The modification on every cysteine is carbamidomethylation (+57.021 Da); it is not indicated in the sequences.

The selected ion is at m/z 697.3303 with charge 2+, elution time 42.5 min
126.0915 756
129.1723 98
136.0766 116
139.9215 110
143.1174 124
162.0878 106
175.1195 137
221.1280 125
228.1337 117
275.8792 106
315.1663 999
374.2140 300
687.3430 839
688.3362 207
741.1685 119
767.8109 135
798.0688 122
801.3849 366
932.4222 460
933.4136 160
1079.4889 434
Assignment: SGK(ac)FMNPTDQAR
Confidence: very likely
Other contenders: -
Modifications: acetylation on K3
Molecular formula: C58H92N18O20S
Calculated monoisotopic mass: 1392.6456 Da
Precursor mass error: +0.3 ppm
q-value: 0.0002
From protein: WW domain-binding protein 11 (Wbp11, Q923D5)
Location: 11-22
Organism: Mus musculus
Peak labels: immonium K(ac)-NH3 = 126.0915, immonium K(ac) = 143.1174, y1 = 175.1195, int(GK(ac)) = 228.1337, b3 = 315.1663, y3 = 374.2140, y6 = 687.3430, y7 = 801.3849, y8 = 932.4222, y9 = 1079.4889

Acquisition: Sample: Mus musculus. Recorded for this sample: strain: 3T3-L1; material: differentiating adipocyte cells; extract: acetyl-lysine peptide immunoaffinity enrichment. The protein sample was treated with trypsin for digestion. Source instrument: Q Exactive HF.